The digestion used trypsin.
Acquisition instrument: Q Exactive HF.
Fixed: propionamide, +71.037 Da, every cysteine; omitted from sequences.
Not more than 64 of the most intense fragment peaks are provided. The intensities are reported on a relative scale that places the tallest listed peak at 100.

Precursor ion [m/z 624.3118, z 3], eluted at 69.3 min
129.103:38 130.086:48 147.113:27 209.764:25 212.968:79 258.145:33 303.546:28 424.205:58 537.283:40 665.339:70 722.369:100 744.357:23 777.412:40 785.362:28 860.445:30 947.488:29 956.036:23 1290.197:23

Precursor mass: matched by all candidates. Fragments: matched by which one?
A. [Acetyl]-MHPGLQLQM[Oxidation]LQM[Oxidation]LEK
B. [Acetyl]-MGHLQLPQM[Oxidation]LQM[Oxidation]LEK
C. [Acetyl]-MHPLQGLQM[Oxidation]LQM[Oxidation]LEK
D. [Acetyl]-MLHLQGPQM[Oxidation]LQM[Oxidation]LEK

D, i.e. [Acetyl]-MLHLQGPQM[Oxidation]LQM[Oxidation]LEK. Matched b and y ions by option: 3 for A, 4 for B, 3 for C and 7 for D.

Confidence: high
Peak labels: y1-H2O (129.10) | y1-NH3 (130.09) | y1 (147.11) | y2-H2O (258.15) | b3 (424.21) | b4 (537.28) | b5 (665.34) | b6 (722.37) | y6 (777.41) | b8 (947.49)